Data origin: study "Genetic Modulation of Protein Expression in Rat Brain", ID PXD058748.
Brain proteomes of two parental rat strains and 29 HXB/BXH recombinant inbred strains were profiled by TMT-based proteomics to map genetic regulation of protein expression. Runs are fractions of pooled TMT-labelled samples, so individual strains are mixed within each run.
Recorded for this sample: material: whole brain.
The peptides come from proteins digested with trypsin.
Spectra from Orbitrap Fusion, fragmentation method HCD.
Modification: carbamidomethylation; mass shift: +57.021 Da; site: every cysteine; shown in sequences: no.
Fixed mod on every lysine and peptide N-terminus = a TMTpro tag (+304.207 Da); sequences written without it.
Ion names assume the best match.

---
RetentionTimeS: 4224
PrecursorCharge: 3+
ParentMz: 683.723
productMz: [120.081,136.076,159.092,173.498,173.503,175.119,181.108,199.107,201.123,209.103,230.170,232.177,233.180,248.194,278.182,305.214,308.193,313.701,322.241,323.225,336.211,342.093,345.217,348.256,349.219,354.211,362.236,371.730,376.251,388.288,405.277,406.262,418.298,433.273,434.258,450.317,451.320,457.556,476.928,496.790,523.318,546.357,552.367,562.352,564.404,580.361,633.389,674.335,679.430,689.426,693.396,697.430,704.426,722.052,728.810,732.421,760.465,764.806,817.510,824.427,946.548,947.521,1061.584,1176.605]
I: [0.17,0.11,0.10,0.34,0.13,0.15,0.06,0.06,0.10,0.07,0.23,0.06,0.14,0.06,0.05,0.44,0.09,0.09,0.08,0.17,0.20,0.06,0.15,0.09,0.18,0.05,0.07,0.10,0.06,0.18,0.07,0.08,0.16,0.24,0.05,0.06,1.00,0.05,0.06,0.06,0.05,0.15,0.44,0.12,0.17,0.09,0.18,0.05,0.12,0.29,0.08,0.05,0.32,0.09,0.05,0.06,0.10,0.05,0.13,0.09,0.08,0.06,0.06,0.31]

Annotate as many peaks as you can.
181.108: int(AH-CO), 201.123: int(IS), 209.103: int(AH), 305.214: cleaved tag, 336.211: y3-H2O++, 345.217: y3++, 371.730: y4-H2O++, 405.277: a1, 433.273: b1, 451.320: y1, 546.357: b2, 552.367: y2, 633.389: b3, 689.426: y3, 704.426: b4, 760.465: y4, 817.510: b5, 946.548: b6, 1061.584: b7, 1176.605: b8

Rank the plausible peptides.
QISALEDDLAHTK, 99%

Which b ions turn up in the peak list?
b1, b2, b3, b4, b5, b6, b7 and b8.